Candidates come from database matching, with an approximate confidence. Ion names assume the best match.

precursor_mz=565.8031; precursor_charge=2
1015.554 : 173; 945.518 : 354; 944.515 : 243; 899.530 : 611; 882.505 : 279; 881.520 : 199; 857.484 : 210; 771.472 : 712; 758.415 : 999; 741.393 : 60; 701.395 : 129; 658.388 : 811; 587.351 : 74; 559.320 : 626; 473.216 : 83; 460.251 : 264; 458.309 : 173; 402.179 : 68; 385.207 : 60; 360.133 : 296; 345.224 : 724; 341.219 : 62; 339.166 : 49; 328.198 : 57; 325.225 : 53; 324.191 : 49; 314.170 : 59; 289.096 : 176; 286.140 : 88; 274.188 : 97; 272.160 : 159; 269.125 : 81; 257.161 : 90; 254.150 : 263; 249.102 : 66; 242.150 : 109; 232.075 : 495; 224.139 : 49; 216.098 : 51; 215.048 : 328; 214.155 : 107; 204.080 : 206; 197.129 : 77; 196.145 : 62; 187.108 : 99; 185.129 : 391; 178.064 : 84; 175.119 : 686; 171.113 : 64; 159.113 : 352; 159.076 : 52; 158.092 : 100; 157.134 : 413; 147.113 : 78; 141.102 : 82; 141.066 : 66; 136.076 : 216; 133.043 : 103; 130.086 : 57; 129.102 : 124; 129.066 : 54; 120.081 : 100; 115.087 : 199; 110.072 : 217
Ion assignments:
658.388	y6
345.224	y3
771.472	y7
175.119	y1
559.320	y5
899.530	y8
232.075	b2
360.133	b3
882.505	y8-NH3
460.251	y4
204.080	a2
881.520	y8-H2O
289.096	internal C(cam)Q
242.150	internal QL
214.155	internal QL-CO
133.043	imm. C(cam)
158.092	y1-NH3
274.188	y2
257.161	y2-NH3
286.140	internal VDA
473.216	b4
402.179	internal C(cam)QL
171.113	internal AV
341.219	internal QLV
385.207	internal VVDA
314.170	internal VVD
328.198	y3-NH3
Top hit: AC(cam)QLVVDAVR (almost certain)
Mods: carbamidomethylation on C2
Chemical formula: C47H83N15O15S
Share of listed intensity explained: 53%
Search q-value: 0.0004
Neutral mass: 1129.592 Da
Specificity: one end was not made by the enzyme

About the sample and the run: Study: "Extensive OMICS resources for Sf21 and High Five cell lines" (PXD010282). Species in the dataset: Spodoptera frugiperda and Trichoplusia ni. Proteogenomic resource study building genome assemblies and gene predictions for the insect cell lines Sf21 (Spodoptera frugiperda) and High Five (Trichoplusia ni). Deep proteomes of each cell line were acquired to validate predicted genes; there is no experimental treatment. Cleavage enzyme: trypsin. Charge deconvolution was applied to those fragments whose charge was readable.